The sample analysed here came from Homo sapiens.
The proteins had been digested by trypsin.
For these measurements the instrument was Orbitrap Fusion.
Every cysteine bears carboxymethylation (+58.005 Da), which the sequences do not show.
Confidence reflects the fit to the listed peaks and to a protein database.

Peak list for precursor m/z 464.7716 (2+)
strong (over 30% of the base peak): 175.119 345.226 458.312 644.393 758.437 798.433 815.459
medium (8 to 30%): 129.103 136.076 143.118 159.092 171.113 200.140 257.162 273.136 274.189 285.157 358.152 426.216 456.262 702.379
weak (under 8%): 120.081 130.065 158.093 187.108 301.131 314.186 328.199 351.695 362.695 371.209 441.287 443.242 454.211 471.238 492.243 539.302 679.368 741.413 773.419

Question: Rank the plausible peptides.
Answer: LGNWLAVR
How sure: very strong

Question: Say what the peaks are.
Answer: y1 +R at 175.119, y2 +V at 274.189, y3 +A at 345.226, y4 +L at 458.312, y5 +W at 644.393, y6 +N at 758.437, y7 +G at 815.459, b2 +LG at 171.113, b3 +N at 285.157, b4 +W at 471.238, y1-NH3 at 158.093, y3-NH3 at 328.199, y4-NH3 at 441.287, y5-NH3^2 at 314.186, y6-NH3 at 741.413, y6-NH3^2 at 371.209, y7-NH3 at 798.433, b4-NH3 at 454.211, a2 at 143.118, a3 at 257.162, a4 at 443.242, precursor-NH3^2 at 456.262, int. NW-CO at 273.136, int. NW at 301.131, int. GNW at 358.152, imm. W at 159.092